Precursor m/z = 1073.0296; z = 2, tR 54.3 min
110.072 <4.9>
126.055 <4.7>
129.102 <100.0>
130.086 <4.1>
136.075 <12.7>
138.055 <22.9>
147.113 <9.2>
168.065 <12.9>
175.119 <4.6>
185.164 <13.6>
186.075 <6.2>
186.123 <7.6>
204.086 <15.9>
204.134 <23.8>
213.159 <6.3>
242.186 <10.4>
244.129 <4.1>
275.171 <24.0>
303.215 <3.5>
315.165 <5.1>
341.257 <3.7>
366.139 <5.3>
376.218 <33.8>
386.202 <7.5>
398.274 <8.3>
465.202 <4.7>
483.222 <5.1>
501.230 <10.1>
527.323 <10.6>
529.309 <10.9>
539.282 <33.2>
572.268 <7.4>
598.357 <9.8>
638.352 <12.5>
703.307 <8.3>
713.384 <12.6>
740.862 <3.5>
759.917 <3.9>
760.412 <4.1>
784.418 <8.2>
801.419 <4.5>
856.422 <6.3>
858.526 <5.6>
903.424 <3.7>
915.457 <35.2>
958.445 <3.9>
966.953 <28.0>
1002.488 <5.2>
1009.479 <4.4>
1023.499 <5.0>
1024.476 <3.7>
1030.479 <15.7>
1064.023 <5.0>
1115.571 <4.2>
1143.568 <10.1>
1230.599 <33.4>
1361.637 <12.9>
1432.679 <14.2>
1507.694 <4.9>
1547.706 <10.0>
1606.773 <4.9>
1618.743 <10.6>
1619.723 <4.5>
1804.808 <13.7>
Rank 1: VLKGEADAMSLDGGYVYTAGK
Reliability: 0.99
Chemical formula: C94H149N23O32S | Protein: Lactotransferrin (LTF, P02788) | Protein's organism: Homo sapiens | Order not shown by the fragments: none
Identified fragments: 129.102 is y1-H2O; 915.457 is b9; 376.218 is y4; 1230.599 is b12; 539.282 is y5; 966.953 is y19++; 275.171 is y3; 204.134 is y2; 1030.479 is y10; 1432.679 is y14; 1804.808 is y18; 185.164 is a2; 1361.637 is y13; 136.075 is imm Y; 713.384 is b7; 638.352 is y6; 1618.743 is y16; 527.323 is b5; 242.186 is internal LK; 1143.568 is y11; 1547.706 is y15; 598.357 is b6; 147.113 is y1; 398.274 is b4; 784.418 is b8; 186.123 is y2-H2O; 386.202 is internal KGEA; 213.159 is b2; 1002.488 is b10; 315.165 is internal KGE; 483.222 is internal GYVY; 1023.499 is y20++; 1064.023 is parent-H2O++; 1606.773 is b16; 1507.694 is b15; 801.419 is y7; 1115.571 is b11; 130.086 is y1-NH3; 958.445 is y19-NH3++; 341.257 is b3

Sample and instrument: Taxonomy: Homo sapiens. MS2 fragmentation method: HCD.